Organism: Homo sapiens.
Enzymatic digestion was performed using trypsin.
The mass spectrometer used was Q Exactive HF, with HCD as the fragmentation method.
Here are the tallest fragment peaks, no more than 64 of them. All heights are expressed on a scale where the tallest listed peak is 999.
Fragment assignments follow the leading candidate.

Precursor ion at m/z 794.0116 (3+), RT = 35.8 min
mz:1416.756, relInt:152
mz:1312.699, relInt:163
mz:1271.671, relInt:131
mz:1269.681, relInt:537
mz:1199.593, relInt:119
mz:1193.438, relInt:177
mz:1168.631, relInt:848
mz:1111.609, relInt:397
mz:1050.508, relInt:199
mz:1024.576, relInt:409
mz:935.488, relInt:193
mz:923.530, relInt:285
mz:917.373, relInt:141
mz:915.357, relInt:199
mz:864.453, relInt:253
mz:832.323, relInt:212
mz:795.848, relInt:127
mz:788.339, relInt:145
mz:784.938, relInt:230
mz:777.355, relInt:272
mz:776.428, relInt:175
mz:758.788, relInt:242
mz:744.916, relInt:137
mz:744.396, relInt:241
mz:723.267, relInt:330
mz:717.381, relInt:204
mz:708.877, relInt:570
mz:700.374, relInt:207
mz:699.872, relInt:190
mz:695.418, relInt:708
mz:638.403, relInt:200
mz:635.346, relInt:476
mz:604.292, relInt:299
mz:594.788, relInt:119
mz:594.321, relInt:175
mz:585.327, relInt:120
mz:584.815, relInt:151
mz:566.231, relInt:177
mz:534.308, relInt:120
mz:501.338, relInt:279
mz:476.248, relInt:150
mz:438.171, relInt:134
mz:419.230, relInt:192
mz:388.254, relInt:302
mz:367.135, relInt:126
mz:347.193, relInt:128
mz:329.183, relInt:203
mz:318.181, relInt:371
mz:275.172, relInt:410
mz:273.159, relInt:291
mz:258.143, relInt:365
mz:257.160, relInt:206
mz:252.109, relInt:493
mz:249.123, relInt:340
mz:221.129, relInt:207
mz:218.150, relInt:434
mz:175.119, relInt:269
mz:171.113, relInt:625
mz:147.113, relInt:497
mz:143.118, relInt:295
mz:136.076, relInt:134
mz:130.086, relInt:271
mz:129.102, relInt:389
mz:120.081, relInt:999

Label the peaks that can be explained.
y_1 at 147.113; y_2 at 218.150; y_3 at 347.193; y_6 at 604.292; y_7 at 717.381; y_8 at 864.453; y_9 at 935.488; y_10 at 1050.508; b_2 at 252.109; b_3 at 367.135; b_4 at 438.171; b_5 at 566.231; b_8 at 915.357; b_10 at 1193.438; b_12++ at 723.267; b_13++ at 758.788; b_14++ at 832.323; b_16++ at 917.373; y_1-H2O at 129.102; y_1-NH3 at 130.086; y_3-H2O at 329.183; precursor-NH3+++ at 788.339; int. FLG at 318.181; immonium F at 120.081; immonium Y at 136.076

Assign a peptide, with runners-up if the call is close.
HNDAQSFDYDHDAFLGAEEAK
How sure: 99%

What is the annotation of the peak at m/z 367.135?
Ion: b_3. m/z: 367.135. Corresponds to the first 3 residues (HND), charge 1+.